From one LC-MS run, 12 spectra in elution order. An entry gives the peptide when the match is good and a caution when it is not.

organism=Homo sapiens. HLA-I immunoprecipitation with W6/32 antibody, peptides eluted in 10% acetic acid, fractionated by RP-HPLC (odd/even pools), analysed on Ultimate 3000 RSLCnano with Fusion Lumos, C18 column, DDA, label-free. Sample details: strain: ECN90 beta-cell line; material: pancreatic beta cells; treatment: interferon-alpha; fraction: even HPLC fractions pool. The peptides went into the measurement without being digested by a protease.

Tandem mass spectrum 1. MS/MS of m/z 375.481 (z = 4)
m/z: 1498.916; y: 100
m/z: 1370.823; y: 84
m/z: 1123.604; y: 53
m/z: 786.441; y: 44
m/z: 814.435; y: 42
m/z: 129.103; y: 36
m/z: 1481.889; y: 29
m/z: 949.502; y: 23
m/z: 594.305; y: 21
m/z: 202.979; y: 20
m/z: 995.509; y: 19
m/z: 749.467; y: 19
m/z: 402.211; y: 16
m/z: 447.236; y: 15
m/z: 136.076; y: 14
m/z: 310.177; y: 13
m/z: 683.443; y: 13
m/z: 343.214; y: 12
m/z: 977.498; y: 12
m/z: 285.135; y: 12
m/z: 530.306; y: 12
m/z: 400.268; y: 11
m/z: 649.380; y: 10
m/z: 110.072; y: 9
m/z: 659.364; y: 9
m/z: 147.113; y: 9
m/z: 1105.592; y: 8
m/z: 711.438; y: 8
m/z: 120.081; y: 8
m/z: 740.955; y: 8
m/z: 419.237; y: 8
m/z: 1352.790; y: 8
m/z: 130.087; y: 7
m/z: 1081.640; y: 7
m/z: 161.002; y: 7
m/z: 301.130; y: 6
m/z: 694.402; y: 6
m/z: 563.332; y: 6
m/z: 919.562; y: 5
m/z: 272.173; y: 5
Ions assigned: no assignments
Best candidate: no peptide assigned
Some peaks fit a peptide that may have been co-isolated: RSTGKFHYK (3+), giving y(1) 147.113, y(2) 310.177, b(4) 402.211, y(3) 447.236, b(5) 530.306, y(4) 594.305, b(7) 814.435, b(8) 977.498

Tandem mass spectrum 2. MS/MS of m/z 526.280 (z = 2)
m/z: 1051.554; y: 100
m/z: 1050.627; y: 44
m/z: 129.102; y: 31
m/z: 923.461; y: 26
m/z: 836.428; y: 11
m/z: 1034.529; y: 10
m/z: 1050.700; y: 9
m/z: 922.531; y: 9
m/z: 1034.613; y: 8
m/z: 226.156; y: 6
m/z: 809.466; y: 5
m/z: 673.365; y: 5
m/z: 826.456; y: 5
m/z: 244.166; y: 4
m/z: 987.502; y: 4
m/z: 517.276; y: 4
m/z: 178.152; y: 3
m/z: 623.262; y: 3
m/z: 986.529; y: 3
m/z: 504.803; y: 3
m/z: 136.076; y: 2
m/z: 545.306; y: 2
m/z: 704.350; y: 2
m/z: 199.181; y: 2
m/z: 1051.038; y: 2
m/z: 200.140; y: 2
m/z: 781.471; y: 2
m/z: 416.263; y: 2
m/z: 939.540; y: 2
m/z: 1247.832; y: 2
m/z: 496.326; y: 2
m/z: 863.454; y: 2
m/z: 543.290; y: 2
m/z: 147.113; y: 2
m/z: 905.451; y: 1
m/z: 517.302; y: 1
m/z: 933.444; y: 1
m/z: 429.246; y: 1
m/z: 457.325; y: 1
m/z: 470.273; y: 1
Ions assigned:
1051.554	p
923.461	y(8)
836.428	y(7)
673.365	y(6)
517.276	p-H2O²⁺
136.076	imm Y
545.306	y(5)
416.263	y(4)
905.451	y(8)-H2O
Best candidate: KSYQEGLAR
P(correct): 99%
Bond coverage: 5 of 8
Protein match: Protein AAR2 homolog (AAR2, Q9Y312)
Protein's organism: Homo sapiens

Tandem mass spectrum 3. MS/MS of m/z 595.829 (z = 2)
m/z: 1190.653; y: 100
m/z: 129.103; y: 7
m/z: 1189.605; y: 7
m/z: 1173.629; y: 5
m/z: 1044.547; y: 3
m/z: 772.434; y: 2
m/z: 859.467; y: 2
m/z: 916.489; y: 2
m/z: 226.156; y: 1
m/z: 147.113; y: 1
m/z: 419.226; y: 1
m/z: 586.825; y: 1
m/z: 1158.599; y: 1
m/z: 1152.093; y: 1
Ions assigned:
1190.653	p
129.103	y(1)-H2O
1044.547	b(10)
772.434	b(7)
859.467	b(8)
916.489	b(9)
147.113	y(1)
419.226	y(4)
586.825	p-H2O²⁺
Best candidate: RSISQSISGQK
P(correct): 90%
Bond coverage: 4 of 10
Protein match: Transcriptional repressor p66-beta (GATAD2B, Q8WXI9)
Protein's organism: Homo sapiens

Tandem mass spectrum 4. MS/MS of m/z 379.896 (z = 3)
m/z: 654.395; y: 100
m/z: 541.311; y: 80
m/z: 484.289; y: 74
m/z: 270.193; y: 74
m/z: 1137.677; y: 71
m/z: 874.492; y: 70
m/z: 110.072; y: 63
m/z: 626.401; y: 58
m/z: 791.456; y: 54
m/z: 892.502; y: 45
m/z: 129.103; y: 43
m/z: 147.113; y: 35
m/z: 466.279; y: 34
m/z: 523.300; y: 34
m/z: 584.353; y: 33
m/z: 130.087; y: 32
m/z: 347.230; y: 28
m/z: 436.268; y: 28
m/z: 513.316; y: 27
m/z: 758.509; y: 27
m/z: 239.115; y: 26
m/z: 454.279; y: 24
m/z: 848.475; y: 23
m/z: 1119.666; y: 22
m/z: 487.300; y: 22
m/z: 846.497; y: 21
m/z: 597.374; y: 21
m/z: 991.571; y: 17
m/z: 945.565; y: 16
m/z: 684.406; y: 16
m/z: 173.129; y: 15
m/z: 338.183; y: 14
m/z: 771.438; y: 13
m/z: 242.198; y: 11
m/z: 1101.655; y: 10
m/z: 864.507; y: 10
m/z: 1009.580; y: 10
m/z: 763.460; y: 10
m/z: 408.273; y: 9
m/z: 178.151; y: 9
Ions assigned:
654.395	b(6)
541.311	b(5)
484.289	b(4)
1137.677	p
110.072	imm H
626.401	a(6)
791.456	b(7)
129.103	y(1)-H2O
147.113	y(1)
466.279	b(4)-H2O
523.300	b(5)-H2O
130.087	y(1)-NH3
347.230	y(3)
513.316	a(5)
597.374	y(5)
991.571	b(9)
338.183	int(HLS)
763.460	a(7)
Best candidate: LVRDGIHLSK
P(correct): 95%
Bond coverage: 5 of 9
Protein match: Sterile alpha motif domain-containing protein 5 (SAMD5, Q5TGI4)
Protein's organism: Homo sapiens

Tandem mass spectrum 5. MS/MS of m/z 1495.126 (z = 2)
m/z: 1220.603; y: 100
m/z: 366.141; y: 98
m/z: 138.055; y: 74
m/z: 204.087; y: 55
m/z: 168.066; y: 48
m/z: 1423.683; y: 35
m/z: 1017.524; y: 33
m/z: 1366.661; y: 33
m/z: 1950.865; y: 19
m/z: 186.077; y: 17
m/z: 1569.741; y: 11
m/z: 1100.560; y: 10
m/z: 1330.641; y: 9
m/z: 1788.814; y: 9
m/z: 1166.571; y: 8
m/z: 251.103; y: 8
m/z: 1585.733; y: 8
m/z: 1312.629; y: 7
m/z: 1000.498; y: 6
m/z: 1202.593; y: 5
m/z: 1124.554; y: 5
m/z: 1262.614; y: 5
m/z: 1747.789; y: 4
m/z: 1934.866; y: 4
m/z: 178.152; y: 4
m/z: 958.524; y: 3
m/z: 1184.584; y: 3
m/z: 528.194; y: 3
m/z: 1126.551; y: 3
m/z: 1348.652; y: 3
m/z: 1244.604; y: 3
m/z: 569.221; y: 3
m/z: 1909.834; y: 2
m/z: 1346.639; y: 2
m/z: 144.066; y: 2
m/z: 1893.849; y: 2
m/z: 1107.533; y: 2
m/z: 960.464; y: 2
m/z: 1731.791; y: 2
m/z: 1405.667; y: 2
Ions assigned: no assignments
Best candidate: no reliable match

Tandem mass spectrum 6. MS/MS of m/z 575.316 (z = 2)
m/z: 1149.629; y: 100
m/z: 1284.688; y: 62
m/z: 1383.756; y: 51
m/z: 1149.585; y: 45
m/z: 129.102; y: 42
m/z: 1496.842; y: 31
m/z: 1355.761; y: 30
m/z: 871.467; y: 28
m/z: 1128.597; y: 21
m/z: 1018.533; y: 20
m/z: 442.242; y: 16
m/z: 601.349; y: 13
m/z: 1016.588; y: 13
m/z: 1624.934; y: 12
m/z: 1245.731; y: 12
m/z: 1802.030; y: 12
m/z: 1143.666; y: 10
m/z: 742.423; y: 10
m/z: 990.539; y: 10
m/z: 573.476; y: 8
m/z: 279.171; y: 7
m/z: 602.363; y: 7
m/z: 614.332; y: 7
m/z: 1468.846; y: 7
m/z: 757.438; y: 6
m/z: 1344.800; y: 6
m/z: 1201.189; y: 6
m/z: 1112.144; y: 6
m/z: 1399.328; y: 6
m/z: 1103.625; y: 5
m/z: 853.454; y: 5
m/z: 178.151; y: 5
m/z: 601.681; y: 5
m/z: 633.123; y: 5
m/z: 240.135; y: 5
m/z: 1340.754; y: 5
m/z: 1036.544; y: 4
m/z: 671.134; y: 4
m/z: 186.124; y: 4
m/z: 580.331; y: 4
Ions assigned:
1149.629	p
871.467	b(7)
1018.533	b(8)
742.423	b(6)
990.539	a(8)
279.171	y(2)
614.332	b(5)
853.454	b(7)-H2O
Best candidate: RELQSKEFL
P(correct): 85%
Other contenders: anything else - 15%
Bond coverage: 4 of 8
Protein match: Equilibrative nucleobase transporter 1 (SLC43A3, Q8NBI5)
Protein's organism: Homo sapiens

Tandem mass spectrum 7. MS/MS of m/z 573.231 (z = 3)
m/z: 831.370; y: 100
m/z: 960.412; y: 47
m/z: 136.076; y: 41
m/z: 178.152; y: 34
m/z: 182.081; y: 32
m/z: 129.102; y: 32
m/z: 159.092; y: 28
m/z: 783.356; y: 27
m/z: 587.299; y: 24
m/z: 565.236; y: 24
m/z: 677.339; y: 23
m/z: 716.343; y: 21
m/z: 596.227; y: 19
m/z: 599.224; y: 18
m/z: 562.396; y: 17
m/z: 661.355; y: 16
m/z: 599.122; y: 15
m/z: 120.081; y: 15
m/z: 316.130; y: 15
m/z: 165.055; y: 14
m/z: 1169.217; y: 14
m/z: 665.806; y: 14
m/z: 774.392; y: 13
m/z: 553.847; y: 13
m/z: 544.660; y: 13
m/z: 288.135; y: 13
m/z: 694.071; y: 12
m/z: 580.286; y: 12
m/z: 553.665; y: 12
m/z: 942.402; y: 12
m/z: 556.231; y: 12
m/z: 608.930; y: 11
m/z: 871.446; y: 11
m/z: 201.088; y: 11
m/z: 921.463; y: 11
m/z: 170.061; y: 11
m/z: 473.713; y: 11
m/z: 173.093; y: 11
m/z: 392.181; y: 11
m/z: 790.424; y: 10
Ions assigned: no assignments
Best candidate: unassigned

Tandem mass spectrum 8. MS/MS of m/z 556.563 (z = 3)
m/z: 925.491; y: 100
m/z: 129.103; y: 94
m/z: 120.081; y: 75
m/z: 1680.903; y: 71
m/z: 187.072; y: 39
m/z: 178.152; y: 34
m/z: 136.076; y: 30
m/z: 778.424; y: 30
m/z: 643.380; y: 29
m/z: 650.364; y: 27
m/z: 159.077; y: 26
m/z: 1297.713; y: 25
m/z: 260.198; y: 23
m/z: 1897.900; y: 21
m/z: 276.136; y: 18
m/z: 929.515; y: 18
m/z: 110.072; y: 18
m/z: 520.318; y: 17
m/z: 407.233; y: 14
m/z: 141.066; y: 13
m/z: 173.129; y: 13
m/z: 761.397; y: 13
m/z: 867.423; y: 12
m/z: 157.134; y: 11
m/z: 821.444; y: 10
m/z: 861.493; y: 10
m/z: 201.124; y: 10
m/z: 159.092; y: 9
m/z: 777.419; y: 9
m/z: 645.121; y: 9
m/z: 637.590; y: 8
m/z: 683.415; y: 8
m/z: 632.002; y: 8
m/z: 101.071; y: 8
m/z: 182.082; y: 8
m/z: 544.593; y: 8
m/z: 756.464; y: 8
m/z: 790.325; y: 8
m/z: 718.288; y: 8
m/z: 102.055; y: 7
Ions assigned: no assignments
Best candidate: no peptide assigned

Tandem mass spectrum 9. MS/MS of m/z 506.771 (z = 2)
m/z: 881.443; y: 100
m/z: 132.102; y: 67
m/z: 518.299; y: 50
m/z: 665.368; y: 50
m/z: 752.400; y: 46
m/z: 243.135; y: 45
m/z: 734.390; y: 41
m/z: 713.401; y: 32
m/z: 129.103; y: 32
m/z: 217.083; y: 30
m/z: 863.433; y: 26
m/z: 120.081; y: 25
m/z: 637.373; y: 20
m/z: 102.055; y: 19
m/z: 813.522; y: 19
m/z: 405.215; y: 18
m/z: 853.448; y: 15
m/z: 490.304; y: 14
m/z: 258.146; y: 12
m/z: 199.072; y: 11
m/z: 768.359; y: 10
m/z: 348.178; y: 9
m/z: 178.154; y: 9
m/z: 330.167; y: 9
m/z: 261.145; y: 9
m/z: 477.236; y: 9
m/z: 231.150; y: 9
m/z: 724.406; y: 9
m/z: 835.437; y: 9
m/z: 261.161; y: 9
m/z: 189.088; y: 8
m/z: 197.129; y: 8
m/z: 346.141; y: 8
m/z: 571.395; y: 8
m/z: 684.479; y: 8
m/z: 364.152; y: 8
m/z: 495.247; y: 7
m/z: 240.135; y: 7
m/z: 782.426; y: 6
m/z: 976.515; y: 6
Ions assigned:
881.443	b(7)
132.102	y(1)
518.299	b(4)
665.368	b(5)
752.400	b(6)
243.135	y(2)-H2O
734.390	b(6)-H2O
217.083	int(SE)
863.433	b(7)-H2O
120.081	imm F
637.373	a(5)
102.055	imm E
405.215	b(3)
853.448	a(7)
490.304	a(4)
258.146	b(2)
199.072	int(SE-H2O)
348.178	y(3)
330.167	y(3)-H2O
261.145	y(2)
477.236	y(4)-H2O
724.406	a(6)
261.161	int(FI)
189.088	int(SE-CO)
346.141	int(FSE-H2O)
364.152	int(FSE)
495.247	y(4)
240.135	b(2)-H2O
Best candidate: KEFIFSEL
P(correct): 98%
Bond coverage: 6 of 7

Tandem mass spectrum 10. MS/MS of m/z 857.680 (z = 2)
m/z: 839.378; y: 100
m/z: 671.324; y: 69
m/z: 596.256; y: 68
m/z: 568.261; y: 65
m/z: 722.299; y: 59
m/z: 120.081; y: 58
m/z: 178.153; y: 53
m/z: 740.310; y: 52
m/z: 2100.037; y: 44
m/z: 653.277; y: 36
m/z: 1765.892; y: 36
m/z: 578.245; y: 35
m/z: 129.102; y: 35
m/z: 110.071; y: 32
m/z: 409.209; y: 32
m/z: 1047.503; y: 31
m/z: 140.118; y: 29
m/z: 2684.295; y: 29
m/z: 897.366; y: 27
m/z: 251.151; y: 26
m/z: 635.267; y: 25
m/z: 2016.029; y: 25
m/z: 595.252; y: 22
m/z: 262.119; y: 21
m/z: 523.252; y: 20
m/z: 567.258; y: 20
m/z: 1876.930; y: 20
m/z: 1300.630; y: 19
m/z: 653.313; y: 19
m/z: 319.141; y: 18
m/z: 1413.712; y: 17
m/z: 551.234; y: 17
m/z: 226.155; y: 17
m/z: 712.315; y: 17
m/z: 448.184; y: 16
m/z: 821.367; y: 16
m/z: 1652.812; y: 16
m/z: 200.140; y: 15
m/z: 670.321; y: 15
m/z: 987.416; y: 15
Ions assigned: no assignments
Best candidate: unassigned

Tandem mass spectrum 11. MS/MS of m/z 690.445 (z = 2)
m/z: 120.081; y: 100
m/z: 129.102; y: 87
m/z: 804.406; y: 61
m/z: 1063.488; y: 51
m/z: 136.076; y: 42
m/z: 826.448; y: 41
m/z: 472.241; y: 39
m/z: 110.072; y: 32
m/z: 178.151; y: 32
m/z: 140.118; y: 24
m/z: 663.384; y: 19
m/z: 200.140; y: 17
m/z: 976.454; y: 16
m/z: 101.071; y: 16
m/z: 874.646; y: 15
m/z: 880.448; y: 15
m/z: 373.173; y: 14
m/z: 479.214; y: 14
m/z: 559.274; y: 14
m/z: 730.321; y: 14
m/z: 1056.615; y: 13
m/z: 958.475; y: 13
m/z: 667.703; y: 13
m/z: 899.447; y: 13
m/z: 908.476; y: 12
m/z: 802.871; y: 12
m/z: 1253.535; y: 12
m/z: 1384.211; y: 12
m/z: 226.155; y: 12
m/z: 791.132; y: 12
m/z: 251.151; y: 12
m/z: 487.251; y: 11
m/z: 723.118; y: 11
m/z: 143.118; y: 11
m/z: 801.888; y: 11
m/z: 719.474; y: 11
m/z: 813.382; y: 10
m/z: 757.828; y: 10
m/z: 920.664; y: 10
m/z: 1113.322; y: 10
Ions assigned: no assignments
Best candidate: unknown

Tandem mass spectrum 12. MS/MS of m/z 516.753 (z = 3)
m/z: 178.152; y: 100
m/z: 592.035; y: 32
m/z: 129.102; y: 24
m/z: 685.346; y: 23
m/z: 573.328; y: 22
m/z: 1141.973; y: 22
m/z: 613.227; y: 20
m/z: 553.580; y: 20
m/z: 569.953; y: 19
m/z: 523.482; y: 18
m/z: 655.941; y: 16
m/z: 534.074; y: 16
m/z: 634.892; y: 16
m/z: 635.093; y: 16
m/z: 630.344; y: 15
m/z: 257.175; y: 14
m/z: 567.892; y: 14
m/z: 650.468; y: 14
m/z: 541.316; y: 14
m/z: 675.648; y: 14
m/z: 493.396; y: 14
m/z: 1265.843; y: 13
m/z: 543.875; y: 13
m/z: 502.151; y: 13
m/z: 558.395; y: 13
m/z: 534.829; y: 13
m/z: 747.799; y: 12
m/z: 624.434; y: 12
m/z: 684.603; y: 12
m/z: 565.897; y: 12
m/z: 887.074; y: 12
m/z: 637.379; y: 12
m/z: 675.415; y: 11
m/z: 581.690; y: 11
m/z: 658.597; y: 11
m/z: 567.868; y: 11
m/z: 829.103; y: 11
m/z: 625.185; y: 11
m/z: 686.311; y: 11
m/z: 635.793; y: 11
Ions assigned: no assignments
Best candidate: no reliable match